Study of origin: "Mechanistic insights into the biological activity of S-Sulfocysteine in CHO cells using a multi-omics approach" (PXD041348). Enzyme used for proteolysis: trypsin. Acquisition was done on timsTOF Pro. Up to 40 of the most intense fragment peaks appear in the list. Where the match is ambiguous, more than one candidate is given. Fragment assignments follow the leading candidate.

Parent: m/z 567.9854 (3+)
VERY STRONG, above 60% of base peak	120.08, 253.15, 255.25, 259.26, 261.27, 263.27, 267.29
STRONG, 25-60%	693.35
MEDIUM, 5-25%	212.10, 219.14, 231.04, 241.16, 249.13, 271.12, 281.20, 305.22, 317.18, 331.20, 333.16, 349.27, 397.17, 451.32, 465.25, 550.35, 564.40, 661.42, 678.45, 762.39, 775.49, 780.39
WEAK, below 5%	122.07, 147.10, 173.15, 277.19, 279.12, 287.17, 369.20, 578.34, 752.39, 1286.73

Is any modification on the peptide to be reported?
Yes. Modification list: a TMTpro tag on the N-terminus, carbamidomethylation on C1 and a TMTpro tag on K9.

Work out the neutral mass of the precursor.
The neutral mass is 1700.934 Da, from (m/z − 1.00728) × 3.

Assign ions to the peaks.
120.08 -> immonium F, 451.32 -> y1, 465.25 -> b1, 564.40 -> y2, 578.34 -> b2, 661.42 -> y3-NH3, 678.45 -> y3, 693.35 -> b3, 752.39 -> a4, 762.39 -> b4-H2O, 775.49 -> y4, 780.39 -> b4

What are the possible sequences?
1) [TMTpro]-C[Carbamidomethyl]LDSFPNLK[TMTpro], probability 0.99

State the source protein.
Glutathione S-transferase Mu 4 (H671_1g2857, A0A061IJC4), residues 543 to 551 (shared; other genes: 2).

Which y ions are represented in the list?
y1, y2, y3 and y4.

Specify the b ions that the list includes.
b1, b2, b3 and b4.

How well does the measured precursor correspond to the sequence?
Against the calculated m/z of 567.9878, the error is -4.3 ppm.